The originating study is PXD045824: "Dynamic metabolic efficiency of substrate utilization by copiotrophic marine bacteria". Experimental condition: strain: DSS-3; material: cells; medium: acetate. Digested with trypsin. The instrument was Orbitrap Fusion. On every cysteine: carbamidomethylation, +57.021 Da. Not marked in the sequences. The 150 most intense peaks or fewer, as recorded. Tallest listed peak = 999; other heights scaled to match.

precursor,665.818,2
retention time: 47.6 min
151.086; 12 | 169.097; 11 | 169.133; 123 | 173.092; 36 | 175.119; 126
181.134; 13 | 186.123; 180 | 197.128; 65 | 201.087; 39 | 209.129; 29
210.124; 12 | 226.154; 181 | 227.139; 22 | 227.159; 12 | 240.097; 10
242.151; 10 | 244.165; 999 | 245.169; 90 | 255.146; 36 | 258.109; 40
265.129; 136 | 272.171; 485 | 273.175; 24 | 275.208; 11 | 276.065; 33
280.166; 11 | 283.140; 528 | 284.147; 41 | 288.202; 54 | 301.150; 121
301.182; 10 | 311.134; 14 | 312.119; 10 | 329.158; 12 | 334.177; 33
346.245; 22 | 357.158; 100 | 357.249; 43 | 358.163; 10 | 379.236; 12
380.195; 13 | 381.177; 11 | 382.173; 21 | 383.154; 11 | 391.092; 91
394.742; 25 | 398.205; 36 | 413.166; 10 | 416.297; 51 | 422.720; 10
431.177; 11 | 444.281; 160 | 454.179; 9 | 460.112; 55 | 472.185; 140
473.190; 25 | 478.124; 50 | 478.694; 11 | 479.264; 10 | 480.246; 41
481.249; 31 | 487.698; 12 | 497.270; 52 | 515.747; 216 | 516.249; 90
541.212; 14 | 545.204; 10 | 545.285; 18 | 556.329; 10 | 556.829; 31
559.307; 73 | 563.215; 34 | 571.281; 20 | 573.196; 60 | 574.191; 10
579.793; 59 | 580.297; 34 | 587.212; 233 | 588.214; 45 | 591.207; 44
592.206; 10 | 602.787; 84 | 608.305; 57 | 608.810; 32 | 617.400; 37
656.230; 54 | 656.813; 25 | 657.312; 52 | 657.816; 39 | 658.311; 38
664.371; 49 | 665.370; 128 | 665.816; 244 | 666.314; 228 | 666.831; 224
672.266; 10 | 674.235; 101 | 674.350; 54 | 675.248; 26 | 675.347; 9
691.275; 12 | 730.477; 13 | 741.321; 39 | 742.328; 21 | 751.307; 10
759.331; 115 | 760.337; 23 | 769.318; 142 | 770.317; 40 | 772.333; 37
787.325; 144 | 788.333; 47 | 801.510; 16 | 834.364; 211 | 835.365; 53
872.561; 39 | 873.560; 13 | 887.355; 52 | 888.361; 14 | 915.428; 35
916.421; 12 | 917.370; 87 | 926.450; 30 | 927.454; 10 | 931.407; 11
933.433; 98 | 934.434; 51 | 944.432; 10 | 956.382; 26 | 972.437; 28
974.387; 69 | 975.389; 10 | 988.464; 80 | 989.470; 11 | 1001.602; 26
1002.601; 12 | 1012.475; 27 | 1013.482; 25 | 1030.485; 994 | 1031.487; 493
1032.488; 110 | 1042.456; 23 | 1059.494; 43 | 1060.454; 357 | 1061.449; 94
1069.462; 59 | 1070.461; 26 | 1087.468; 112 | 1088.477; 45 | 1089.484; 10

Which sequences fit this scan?
N(deam)GKPVCDDSLPK
Estimated probability: 0.99
Alternative assignments: none in contention

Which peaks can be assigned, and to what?
169.133 int PV-CO
186.123 int GK
197.128 int PV
226.154 y2-H2O
227.139 y2-NH3
227.159 y2-H2O 13C
244.165 y2
245.169 y2 13C
276.065 int CD
283.140 b3-H2O
301.150 b3
329.158 b6^2+
357.158 int PVC
357.249 y3
358.163 int PVC 13C
380.195 b4-H2O
381.177 b4-NH3
391.092 int CDD
398.205 b4
431.177 int DDSL
444.281 y4
472.185 int PVCD
473.190 int PVCD 13C
478.124 int CDDS
478.694 b9-H2O^2+
479.264 b5-H2O
480.246 b5-NH3
487.698 b9^2+
497.270 b5
515.747 y9^2+
516.249 y9^2+ 13C
559.307 y5
571.281 y10-NH3^2+
579.793 y10^2+
580.297 y10^2+ 13C
587.212 int PVCDD
588.214 int PVCDD 13C
608.305 y11^2+
608.810 y11^2+ 13C
656.813 prec-H2O^2+
665.816 prec^2+
666.314 prec^2+ 13C
772.333 b7
834.364 y7
835.365 y7 13C
887.355 b8
888.361 b8 13C
915.428 y8-H2O
933.433 y8
934.434 y8 13C
956.382 b9-H2O
974.387 b9
975.389 b9 13C
1012.475 y9-H2O
1013.482 y9-H2O 13C
1030.485 y9
1031.487 y9 13C
1032.488 y9 13C2
1069.462 b10-H2O
1070.461 b10-H2O 13C
1087.468 b10
1088.477 b10 13C
1089.484 b10 13C2

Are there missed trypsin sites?
No.

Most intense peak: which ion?
Assignment for m/z 244.165: y2, i.e. the last 2 residues (PK), charge 1+.

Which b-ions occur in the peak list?
b3, b4, b5, b6, b7, b8, b9 and b10.

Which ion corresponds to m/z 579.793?
The peak at m/z 579.793 belongs to y10^2+, i.e. the last 10 residues (KPVCDDSLPK), charge 2+.